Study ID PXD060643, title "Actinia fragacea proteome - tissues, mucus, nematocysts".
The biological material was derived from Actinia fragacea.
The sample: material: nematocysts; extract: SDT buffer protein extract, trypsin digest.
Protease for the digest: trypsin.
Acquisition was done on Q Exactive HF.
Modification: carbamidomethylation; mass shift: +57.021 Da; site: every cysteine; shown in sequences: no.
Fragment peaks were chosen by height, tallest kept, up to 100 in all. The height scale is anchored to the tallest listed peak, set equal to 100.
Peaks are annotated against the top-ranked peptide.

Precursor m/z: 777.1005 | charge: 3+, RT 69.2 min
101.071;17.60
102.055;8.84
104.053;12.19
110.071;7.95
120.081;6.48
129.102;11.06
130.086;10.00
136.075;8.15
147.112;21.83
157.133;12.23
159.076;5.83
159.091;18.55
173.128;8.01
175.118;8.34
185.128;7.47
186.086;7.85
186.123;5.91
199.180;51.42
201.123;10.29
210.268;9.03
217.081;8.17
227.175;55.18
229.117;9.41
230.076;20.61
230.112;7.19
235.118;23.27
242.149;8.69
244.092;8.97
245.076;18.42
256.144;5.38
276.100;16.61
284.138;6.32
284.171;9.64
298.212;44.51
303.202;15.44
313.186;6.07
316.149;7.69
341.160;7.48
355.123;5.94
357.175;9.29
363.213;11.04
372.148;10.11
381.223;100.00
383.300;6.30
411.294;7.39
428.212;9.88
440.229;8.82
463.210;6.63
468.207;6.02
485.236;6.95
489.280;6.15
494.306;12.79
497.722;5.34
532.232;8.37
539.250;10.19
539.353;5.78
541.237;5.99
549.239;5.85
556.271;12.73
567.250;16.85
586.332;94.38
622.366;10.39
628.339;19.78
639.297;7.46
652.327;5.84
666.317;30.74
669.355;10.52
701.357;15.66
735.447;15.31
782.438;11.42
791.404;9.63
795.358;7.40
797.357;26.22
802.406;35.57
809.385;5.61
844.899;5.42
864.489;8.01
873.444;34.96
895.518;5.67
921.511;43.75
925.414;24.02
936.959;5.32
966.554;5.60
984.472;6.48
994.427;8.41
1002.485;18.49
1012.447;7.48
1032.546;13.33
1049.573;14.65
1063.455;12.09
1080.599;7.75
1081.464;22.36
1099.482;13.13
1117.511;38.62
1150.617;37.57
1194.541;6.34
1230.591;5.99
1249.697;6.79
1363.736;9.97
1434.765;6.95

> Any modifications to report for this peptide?
The answer is no.

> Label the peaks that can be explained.
147.11 -> y1 +K | 284.17 -> y2 +H | 381.22 -> y3 +P | 494.31 -> y4 +I | 622.37 -> y5 +Q | 735.45 -> y6 +I | 864.49 -> y7 +E | 921.51 -> y8 +G | 1049.57 -> y9 +Q | 1150.62 -> y10 +T | 1363.74 -> y12 +NV | 1434.77 -> y13 +A | 227.18 -> b2 +IL | 298.21 -> b3 +A | 411.29 -> b4 +I | 539.35 -> b5 +Q | 782.44 -> b7 +NE | 895.52 -> b8 +L | 966.55 -> b9 +A | 1080.60 -> b10 +N | 129.10 -> y1-H2O | 130.09 -> y1-NH3 | 363.21 -> y3-H2O | 1032.55 -> y9-NH3 | 199.18 -> a2 | 383.30 -> a4 | 313.19 -> int(AIQ) | 357.18 -> int(NEL) | 372.15 -> int(QNE) | 428.21 -> int(NELA) | 485.24 -> int(IQNE) | 101.07 -> Imm-Q | 102.06 -> Imm-E | 110.07 -> Imm-H

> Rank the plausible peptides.
ILAIQNELANVTQGEIQIPHK
Conf.: very strong, 99%
Could also be: nothing close
Likely interfering peptide: DNISHVMQSSLDEATDPWGVK, 3+, precursor 777.03. Ions: 230.08 -> b2 | 303.20 -> y3 | 489.28 -> y4 | 567.25 -> b5 | 586.33 -> y5 | 666.32 -> b6 | 701.36 -> y6 | 797.36 -> b7 | 802.41 -> y7 | 873.44 -> y8 | 925.41 -> b8 | 1002.49 -> y9 | 1012.45 -> b9 | 1099.48 -> b10 | 1117.51 -> y10 | 1230.59 -> y11